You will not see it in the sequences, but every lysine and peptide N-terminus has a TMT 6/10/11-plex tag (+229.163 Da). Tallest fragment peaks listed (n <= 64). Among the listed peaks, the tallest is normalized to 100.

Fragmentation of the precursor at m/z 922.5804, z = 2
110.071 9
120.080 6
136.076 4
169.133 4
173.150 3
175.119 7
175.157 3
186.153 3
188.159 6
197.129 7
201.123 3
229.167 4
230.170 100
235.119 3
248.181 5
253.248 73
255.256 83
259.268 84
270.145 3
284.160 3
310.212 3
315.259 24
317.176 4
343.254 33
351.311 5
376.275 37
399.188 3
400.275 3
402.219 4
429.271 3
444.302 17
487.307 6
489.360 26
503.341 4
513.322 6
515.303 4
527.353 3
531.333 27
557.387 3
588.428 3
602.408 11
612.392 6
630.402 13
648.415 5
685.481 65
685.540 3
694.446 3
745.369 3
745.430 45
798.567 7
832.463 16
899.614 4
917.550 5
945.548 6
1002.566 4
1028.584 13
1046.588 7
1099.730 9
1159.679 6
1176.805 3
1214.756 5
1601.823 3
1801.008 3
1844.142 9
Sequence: ITSVN(deam)SLTLPVLK (high)
PTMs: deamidation on N5
Monoisotopic mass: 1843.1436 Da
Precursor mass error: +1.4 ppm
Matched intensity: 59%
Residues whose order the peaks leave open: none
Peak identities:
y1: 376.275
y2: 489.360
y3: 588.428
y4: 685.481
y5: 798.567
y6: 899.614
y8: 1099.730
y9: 1214.756
b1: 343.254
b2: 444.302
b3: 531.333
b4: 630.402
b5: 745.430
b6: 832.463
b7: 945.548
b8: 1046.588
b9: 1159.679
y10-H2O++: 648.415
b3-H2O: 513.322
b4-H2O: 612.392
b8-H2O: 1028.584
a1: 315.259
a3: 503.341
a4: 602.408
a7: 917.550
p: 1844.142
internal-PV-CO: 169.133
internal-PV: 197.129
internal-SL: 201.123
internal-LPV: 310.212
intact tag: 230.170

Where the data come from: This sample is of Lathyrus oleraceus subsp. oleraceus origin. Sample details: material: seed protein isolate. Digestion protease: trypsin. For these measurements the instrument was Q Exactive.